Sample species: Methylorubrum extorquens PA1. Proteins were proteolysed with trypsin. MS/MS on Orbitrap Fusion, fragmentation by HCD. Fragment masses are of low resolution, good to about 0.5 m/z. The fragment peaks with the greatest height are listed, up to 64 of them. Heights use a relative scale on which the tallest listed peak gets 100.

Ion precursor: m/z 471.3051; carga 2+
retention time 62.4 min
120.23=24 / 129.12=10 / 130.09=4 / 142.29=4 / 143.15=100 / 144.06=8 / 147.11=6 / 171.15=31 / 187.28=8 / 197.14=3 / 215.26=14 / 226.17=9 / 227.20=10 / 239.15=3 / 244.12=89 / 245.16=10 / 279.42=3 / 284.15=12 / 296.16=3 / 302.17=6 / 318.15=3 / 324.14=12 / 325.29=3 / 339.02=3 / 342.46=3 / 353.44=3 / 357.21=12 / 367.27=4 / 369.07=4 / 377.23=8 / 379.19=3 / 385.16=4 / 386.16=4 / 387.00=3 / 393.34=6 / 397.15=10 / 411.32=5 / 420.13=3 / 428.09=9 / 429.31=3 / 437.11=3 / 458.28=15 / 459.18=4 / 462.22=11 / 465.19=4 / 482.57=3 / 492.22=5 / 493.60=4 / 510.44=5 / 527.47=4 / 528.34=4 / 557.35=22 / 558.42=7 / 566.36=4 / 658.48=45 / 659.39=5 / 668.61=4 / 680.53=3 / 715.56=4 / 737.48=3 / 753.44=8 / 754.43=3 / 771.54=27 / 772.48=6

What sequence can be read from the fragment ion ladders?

The precursor ion at m/z 471.3051 carries charge 2+, so its neutral mass is 940.596 Da.

The y ladder begins at 19.018 (water plus a proton) and is read from the C-terminus:
y1 147.11: +128.09 = K/Q
y2 244.12: +97.01 = P
y3 357.21: +113.09 = L/I
y4 458.28: +101.07 = T
y5 557.35: +99.07 = V
y6 658.48: +101.13 = T
y7 771.54: +113.06 = L/I
Gap between the last y ion and the whole peptide (MH+): 170.06 = perhaps A + V, or G + L/I (order unknown)

b series read N-terminus first; origin at a proton (1.007):
b2 171.15: +170.14 = perhaps A + V, or G + L/I (order unknown)
b3 284.15: +113.00 = L/I
b4 385.16: +101.01 = T

The steps fix [gap 170.14]LTVTLP(K/Q), where a mass stands for residues that they leave open. Mass does not tell L from I, so L stands for either.

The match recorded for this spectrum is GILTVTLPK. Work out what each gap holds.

GI weighs 170.106, for the gap of 170.14.
Whole peptide: calculated 940.596 Da, measured 940.596.

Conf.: almost certain
Annotated peaks: {"129.12": "y1-H2O", "143.15": "a2", "147.11": "y1", "171.15": "b2", "226.17": "y2-H2O", "227.20": "y2-NH3", "244.12": "y2", "284.15": "b3", "357.21": "y3", "367.27": "b4-H2O", "385.16": "b4", "458.28": "y4", "459.18": "y4 isotope", "462.22": "precursor-H2O++", "557.35": "y5", "558.42": "y5 isotope", "658.48": "y6", "659.39": "y6 isotope", "753.44": "y7-H2O", "771.54": "y7", "772.48": "y7 isotope"}